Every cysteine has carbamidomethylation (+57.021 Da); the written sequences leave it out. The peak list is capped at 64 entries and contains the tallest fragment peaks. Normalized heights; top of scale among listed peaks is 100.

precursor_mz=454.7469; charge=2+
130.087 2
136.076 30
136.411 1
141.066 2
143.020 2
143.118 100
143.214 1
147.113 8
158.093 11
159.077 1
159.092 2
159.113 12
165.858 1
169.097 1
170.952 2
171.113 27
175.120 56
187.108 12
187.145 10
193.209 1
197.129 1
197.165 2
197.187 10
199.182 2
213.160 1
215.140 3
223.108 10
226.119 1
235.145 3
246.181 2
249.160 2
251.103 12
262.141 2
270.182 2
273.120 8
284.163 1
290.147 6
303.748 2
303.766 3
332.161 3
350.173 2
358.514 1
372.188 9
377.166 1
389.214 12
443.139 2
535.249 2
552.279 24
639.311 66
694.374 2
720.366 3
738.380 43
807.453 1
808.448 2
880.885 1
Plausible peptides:
1. GIVSYVN[Deamidated]R 99%
Mods: deamidation on N7
Elemental formula: C40H65N11O13
Calculated monoisotopic mass: 907.4763 Da
Precursor mass error: +3.2 ppm
From protein: Cathepsin G (CTSG, A0A5F5PKL6)
Protein's organism: Equus caballus
Measured neutral mass: 907.479 Da
Residues the ladder does not order: G1-I2
Fragment ions: 136.076 -> Y immonium, 143.118 -> a2, 158.093 -> y1-NH3, 159.113 -> internal VS-CO, 169.097 -> internal VS-H2O, 171.113 -> b2, 175.120 -> y1, 187.108 -> internal VS, 213.160 -> internal IV, 223.108 -> internal SY-CO, 251.103 -> internal SY, 270.182 -> b3, 273.120 -> y2-NH3, 290.147 -> y2, 332.161 -> internal VSY-H2O, 350.173 -> internal VSY, 372.188 -> y3-NH3, 389.214 -> y3, 535.249 -> y4-NH3, 552.279 -> y4, 639.311 -> y5, 720.366 -> y6-H2O, 738.380 -> y6

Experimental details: Organism: Equus caballus. Sample conditions: material: dental pulp of cheek tooth; extract: guanidine hydrochloride extract. Cleaved with trypsin. The mass spectrometer was Q Exactive HF.